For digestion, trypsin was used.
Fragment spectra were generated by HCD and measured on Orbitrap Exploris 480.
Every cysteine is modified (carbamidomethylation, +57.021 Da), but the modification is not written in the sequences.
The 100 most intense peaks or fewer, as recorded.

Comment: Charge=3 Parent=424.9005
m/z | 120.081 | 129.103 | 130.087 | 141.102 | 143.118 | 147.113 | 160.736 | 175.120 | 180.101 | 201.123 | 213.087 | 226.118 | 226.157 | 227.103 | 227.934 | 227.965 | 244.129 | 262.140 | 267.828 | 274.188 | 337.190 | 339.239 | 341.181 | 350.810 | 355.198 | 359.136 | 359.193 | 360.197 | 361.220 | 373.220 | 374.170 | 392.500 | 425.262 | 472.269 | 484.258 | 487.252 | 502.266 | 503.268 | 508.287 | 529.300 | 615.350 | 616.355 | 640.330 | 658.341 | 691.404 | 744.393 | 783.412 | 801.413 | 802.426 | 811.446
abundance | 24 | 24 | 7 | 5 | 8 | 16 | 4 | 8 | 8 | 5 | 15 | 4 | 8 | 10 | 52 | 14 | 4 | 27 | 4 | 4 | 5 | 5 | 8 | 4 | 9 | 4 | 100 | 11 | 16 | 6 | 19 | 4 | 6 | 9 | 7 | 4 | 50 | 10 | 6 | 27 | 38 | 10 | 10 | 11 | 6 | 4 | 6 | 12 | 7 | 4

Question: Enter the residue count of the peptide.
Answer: It has 11 residues.

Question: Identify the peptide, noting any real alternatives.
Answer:
1) KPEFLEGLPDK (99%)

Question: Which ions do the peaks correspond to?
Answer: F immonium 120.081 | y1-H2O 129.103 | y1-NH3 130.087 | y1 147.113 | y3++ 180.101 | PD internal 213.087 | b2 226.157 | PE internal 227.103 | y2-H2O 244.129 | y2 262.140 | b3-H2O 337.190 | y3-H2O 341.181 | b3 355.198 | y3 359.193 | y3 isotope 360.197 | PEF internal 374.170 | b4-H2O 484.258 | PEFL internal 487.252 | b4 502.266 | b4 isotope 503.268 | y5 529.300 | b5 615.350 | b5 isotope 616.355 | y6-H2O 640.330 | y6 658.341 | b6 744.393 | b7-H2O 783.412 | b7 801.413

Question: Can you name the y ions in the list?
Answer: y1, y2, y3, y5 and y6.

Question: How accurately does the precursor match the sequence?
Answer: That is an error of +2.8 ppm, since the calculated m/z is 424.8993.

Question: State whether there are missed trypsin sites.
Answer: Zero.